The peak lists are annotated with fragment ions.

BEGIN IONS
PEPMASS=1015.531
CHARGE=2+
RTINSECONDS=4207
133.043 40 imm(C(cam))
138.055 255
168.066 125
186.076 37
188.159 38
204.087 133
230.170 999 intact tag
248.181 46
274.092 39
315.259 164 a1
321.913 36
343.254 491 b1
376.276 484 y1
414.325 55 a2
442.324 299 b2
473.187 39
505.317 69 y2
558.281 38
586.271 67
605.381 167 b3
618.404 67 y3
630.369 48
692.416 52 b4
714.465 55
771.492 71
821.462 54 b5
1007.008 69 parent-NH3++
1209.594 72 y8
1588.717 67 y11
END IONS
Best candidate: (+229.16)-LVYSESSC(+57.02)EQLEK(+229.16)
Estimated confidence: 99%
Modifications: a TMT 6/10/11-plex tag on the N-terminus, carbamidomethylation on C8 and a TMT 6/10/11-plex tag on K13; Intensity explained: 75%; Backbone bonds with an ion: 8 of 12; Protein's organism: Felis catus; Cleavage: one end was not made by the enzyme; Stretches of unproven order: S6-Q10

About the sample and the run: The sample was obtained from Felis catus. Sample conditions: material: serum. Proteolysis was carried out with trypsin. The instrument in this experiment was Q Exactive.